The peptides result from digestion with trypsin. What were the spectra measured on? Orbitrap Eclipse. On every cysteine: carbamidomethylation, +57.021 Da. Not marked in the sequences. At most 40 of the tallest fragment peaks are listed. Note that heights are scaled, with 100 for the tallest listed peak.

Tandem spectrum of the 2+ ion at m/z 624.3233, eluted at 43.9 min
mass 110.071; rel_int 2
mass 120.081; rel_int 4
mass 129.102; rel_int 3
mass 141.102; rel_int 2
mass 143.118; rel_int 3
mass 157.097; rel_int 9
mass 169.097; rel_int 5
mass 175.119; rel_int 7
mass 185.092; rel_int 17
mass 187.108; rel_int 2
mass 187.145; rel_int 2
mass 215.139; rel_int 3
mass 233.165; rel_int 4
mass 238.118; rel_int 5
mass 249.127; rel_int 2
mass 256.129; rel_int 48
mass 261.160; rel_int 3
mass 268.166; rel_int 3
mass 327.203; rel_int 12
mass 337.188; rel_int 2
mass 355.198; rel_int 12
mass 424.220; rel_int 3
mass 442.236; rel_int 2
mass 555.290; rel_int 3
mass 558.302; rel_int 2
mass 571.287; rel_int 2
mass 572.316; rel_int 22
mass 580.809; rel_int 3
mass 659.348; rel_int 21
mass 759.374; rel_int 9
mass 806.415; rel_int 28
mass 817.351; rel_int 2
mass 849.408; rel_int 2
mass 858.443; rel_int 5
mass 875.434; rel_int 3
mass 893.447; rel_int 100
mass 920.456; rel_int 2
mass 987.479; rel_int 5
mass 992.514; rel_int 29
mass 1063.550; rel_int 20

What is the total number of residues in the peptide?
13 residues in total.

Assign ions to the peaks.
893.447  y9+
256.129  b3+
992.514  y10+
806.415  y8+
572.316  y6+
659.348  y7+
1063.550  y11+
185.092  b2+
327.203  a4+
355.198  b4+
157.097  a2+
175.119  y1+
169.097  int PA
238.118  b3-H2O+
120.081  Imm-F
875.434  y9-H2O+
268.166  int PAV
580.809  y12++
555.290  y6-NH3+
424.220  b5-H2O+
141.102  int PA-CO
337.188  b4-H2O+
571.287  b6-H2O+
187.108  int VS

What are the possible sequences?
1) SPAVSFSPGGSVR (prob. 0.99)

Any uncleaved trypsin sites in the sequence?
None.

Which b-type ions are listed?
b2, b3 and b4.